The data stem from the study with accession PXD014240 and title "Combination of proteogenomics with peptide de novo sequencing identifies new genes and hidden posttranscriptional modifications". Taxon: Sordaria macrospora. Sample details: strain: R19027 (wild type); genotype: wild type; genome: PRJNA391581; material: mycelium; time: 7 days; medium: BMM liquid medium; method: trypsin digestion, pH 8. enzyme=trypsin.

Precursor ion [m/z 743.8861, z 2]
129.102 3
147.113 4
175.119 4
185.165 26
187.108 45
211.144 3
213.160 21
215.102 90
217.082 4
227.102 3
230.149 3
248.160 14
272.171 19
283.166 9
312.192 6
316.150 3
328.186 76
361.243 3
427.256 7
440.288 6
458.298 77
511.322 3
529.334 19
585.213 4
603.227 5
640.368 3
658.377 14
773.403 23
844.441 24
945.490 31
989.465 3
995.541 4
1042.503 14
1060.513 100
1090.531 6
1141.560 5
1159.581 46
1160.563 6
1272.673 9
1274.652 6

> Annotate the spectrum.
y1-H2O at 129.102, y1 at 147.113, internal-VL-CO at 185.165, a2 at 187.108, internal-PL at 211.144, internal-VL at 213.160, b2 at 215.102, internal-DT at 217.082, y2-H2O at 230.149, y2 at 248.160, internal-PLT at 312.192, internal-VDT at 316.150, b3 at 328.186, y3 at 361.243, b4 at 427.256, y4-H2O at 440.288, y4 at 458.298, y5-H2O at 511.322, y5 at 529.334, y6-H2O at 640.368, y6 at 658.377, y7 at 773.403, y8 at 844.441, y9 at 945.490, y10-H2O at 1042.503, y10 at 1060.513, y11 at 1159.581, y12 at 1272.673

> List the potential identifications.
1) DVLVDTADEAPLTK 0.99

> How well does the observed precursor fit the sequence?
The error is +0.9 ppm, given a calculated m/z of 743.8854.

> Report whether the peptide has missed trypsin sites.
No missed cleavages.